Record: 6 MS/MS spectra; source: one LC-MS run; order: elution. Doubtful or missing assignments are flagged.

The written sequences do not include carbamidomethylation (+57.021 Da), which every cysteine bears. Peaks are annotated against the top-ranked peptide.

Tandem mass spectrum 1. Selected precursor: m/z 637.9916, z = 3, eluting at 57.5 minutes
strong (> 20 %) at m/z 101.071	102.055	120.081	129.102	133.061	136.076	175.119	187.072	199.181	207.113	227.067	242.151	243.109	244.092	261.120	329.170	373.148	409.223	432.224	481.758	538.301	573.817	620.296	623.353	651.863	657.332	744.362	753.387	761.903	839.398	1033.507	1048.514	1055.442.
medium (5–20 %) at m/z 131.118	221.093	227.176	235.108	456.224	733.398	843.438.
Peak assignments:
| m/z | ion |
|---|---|
| 101.071 | Q immonium |
| 102.055 | E immonium |
| 133.061 | y(1) |
| 136.076 | Y immonium |
| 187.072 | int. GE |
| 221.093 | int. GY |
| 243.109 | y(2)-H2O |
| 244.092 | y(2)-NH3 |
| 261.120 | y(2) |
| 432.224 | b(8) 2+ |
| 481.758 | b(9) 2+ |
| 538.301 | b(10) 2+ |
| 573.817 | b(11) 2+ |
| 623.353 | b(12) 2+ |
| 651.863 | b(13) 2+ |
| 733.398 | b(14) 2+ |
| 753.387 | b(15)-NH3 2+ |
| 761.903 | b(15) 2+ |
Sequence: TPDKVNHAVLAVGYGEQN - 0.99
Error: +2.3 ppm
Protein: Pro-cathepsin H (Ctsh, P49935)
Residues whose order the peaks leave open: T1-A8

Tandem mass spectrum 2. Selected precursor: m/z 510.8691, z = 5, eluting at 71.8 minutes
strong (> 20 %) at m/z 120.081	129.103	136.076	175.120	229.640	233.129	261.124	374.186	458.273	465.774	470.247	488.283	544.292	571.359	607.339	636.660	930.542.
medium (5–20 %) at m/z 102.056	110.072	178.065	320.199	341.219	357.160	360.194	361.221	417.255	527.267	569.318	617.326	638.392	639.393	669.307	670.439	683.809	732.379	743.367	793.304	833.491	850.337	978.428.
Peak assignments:
| m/z | ion |
|---|---|
| 136.076 | Y immonium |
| 175.120 | y(1) |
| 229.640 | y(4) 2+ |
| 233.129 | int. PY-CO |
| 261.124 | int. PY |
| 357.160 | b(3)-NH3 |
| 360.194 | int. PYV |
| 361.221 | y(3) |
| 374.186 | b(3) |
| 458.273 | y(4) |
| 465.774 | y(8) 2+ |
| 470.247 | b(4)-NH3 |
| 527.267 | b(5)-NH3 |
| 544.292 | b(5) |
| 571.359 | y(5) |
| 607.339 | y(11)-NH3 2+ |
| 636.660 | y(17) 3+ |
| 833.491 | y(7) |
| 930.542 | y(8) |
Sequence: KMNLGVGAYRDDN(+0.98)GKPYVLPSVR - 0.40

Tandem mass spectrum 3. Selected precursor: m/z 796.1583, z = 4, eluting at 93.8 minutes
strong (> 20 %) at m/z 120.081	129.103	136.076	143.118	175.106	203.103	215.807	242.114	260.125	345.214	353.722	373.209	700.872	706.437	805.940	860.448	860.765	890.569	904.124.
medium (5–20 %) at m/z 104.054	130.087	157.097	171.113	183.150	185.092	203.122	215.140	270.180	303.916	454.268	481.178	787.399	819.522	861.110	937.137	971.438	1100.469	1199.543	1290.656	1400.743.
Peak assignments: none made
Sequence: no reliable match

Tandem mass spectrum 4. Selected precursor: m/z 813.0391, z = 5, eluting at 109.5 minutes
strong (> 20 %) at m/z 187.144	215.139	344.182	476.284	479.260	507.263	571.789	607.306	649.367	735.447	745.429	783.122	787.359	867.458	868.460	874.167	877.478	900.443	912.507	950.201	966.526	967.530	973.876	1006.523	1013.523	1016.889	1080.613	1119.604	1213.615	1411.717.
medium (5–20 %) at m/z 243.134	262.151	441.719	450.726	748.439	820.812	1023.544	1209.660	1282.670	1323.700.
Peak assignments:
| m/z | ion |
|---|---|
| 187.144 | int. TL-CO |
| 215.139 | int. TL |
| 243.134 | int. LE |
| 441.719 | b(10)-H2O 2+ |
| 450.726 | b(10) 2+ |
| 507.263 | b(11) 2+ |
| 571.789 | b(12) 2+ |
| 607.306 | b(13) 2+ |
| 735.447 | y(12) 2+ |
| 745.429 | y(19) 3+ |
| 783.122 | y(20) 3+ |
| 787.359 | b(9) |
| 820.812 | y(21) 3+ |
| 874.167 | y(22) 3+ |
| 900.443 | b(10) |
| 912.507 | y(23) 3+ |
| 950.201 | y(24) 3+ |
| 973.876 | y(25) 3+ |
| 1013.523 | b(11) |
| 1016.889 | y(26) 3+ |
| 1213.615 | b(13) |
Sequence: KD(-18.01)GSASGTTLLEALDCILPPTRPTDKPLRLPLQDVYK - 0.10 / KDGSASGTT(-18.01)LLEALDCILPPTRPTDKPLRLPLQDVYK - 0.10 / KDGSASGT(-18.01)TLLEALDCILPPTRPTDKPLRLPLQDVYK - 0.10 / KDGS(-18.01)ASGTTLLEALDCILPPTRPTDKPLRLPLQDVYK - 0.05
These differ only in where the modification sits.

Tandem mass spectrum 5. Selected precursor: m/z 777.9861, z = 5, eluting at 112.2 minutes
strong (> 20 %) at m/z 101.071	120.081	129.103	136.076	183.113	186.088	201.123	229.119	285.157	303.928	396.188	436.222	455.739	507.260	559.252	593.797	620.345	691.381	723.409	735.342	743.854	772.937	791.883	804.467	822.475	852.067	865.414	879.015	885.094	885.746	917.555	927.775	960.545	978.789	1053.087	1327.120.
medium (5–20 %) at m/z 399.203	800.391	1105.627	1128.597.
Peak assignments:
| m/z | ion |
|---|---|
| 101.071 | Q immonium |
| 120.081 | F immonium |
| 129.103 | y(1)-H2O |
| 136.076 | Y immonium |
| 201.123 | y(2)-NH3 |
| 229.119 | int. DI |
| 399.203 | b(7) 2+ |
| 436.222 | y(4) |
| 455.739 | b(8) 2+ |
| 507.260 | y(5) |
| 593.797 | b(10) 2+ |
| 620.345 | y(6) |
| 691.381 | y(7) |
| 735.342 | b(13) 2+ |
| 791.883 | b(14) 2+ |
| 804.467 | y(8) |
| 852.067 | b(22) 3+ |
| 865.414 | b(15) 2+ |
| 885.094 | b(23) 3+ |
| 917.555 | y(9) |
| 927.775 | b(24) 3+ |
| 1105.627 | y(11) |
| 1327.120 | b(23) 2+ |
Sequence: YGVKPHDIFEAN(-17.03)DLFENTNHTQVQSTLLALASMAK - 0.30

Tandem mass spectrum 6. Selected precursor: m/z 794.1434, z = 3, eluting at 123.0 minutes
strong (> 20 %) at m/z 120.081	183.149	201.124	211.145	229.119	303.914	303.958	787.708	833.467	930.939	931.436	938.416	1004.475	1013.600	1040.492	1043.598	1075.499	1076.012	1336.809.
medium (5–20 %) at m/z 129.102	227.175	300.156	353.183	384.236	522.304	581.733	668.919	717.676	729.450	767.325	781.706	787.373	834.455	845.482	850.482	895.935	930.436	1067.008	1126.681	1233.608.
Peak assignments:
| m/z | ion |
|---|---|
| 129.102 | y(1)-H2O |
| 384.236 | b(3) |
| 522.304 | b(10) 2+ |
| 668.919 | y(12) 2+ |
| 729.450 | y(6) |
| 833.467 | b(8) |
| 1013.600 | y(9) |
| 1043.598 | b(10) |
| 1126.681 | y(10) |
| 1336.809 | y(12) |
Sequence: RNLPPGPTPLPIIGNILQLDLK as its M+1 isotope - 0.90
Residues whose order the peaks leave open: R1-L3, P4-T8, P9-L10, P11-I12, G14-I16, L17-K22

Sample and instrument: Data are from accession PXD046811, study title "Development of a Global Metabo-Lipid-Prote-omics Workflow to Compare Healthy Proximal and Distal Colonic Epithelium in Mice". Species: Mus musculus. Experimental condition: genotype: wild type; health: healthy. For digestion, trypsin was used. Instrument = Q Exactive HF-X; fragmentation = HCD.